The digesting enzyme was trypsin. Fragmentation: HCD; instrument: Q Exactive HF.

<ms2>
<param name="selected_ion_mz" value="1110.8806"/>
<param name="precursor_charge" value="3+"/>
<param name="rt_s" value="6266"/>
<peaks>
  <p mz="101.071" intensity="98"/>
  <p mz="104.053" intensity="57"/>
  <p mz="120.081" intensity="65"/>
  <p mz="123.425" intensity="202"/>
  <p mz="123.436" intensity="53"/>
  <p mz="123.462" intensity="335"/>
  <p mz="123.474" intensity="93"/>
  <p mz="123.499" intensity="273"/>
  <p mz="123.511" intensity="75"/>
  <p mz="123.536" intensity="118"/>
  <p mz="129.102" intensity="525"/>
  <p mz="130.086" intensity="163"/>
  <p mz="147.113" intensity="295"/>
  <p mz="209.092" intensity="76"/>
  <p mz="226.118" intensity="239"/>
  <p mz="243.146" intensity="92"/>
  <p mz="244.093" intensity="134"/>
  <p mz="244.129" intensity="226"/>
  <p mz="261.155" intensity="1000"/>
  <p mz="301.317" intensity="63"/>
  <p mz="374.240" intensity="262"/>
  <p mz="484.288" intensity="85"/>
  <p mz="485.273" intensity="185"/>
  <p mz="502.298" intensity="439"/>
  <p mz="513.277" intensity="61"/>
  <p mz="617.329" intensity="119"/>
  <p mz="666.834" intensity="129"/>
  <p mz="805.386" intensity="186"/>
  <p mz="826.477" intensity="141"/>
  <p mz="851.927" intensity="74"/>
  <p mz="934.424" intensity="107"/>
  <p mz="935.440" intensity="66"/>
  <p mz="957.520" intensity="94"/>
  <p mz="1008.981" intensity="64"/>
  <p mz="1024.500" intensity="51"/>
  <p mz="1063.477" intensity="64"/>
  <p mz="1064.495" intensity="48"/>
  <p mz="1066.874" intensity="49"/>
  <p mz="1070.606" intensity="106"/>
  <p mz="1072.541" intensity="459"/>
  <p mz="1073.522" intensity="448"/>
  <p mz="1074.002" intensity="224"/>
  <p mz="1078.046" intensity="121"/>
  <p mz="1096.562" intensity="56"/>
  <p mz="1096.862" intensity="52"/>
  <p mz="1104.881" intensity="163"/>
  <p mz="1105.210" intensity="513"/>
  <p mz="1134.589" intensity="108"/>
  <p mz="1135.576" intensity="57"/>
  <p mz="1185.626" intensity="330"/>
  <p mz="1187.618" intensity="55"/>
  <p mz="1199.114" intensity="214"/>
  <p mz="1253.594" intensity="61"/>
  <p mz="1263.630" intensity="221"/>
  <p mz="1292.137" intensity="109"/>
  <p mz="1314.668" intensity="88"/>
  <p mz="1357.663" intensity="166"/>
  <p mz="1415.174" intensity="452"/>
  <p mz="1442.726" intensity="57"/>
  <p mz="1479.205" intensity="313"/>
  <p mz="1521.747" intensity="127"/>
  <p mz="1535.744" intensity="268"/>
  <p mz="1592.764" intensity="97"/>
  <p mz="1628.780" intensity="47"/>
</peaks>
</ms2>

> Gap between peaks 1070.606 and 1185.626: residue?
The step is 115.020; aspartate (D) has residue mass 115.027 and matches it.

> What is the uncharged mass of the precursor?
From (m/z − 1.00728) × 3 we get 3329.620 Da.

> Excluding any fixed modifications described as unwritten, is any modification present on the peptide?
No, there is none to report.

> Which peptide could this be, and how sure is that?
DAGIRTLVMLDEQGEQLERIEEGMDQINK (high, 99%)

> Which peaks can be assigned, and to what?
immonium Q: 101.071
immonium M: 104.053
y1-H2O: 129.102
y1-NH3: 130.086
y1: 147.113
y2-H2O: 243.146
b3: 244.093
y2-NH3: 244.129
y2: 261.155
y3: 374.240
y4-H2O: 484.288
y4-NH3: 485.273
y4: 502.298
b5: 513.277
y5: 617.329
y11^2: 666.834
y7: 805.386
b8: 826.477
y14^2: 851.927
y8: 934.424
b9: 957.520
y17^2: 1008.981
y9: 1063.477
y18-H2O^2: 1064.495
b10: 1070.606
y28^3: 1072.541
y18^2: 1073.522
b19^2: 1078.046
precursor-H2O^3: 1104.881
precursor-NH3^3: 1105.210
b20^2: 1134.589
b11: 1185.626
b21^2: 1199.114
b22^2: 1263.630
b23^2: 1292.137
b12: 1314.668
b24^2: 1357.663
b25^2: 1415.174
b13: 1442.726
b26^2: 1479.205
b27^2: 1535.744
b28^2: 1592.764
b15: 1628.780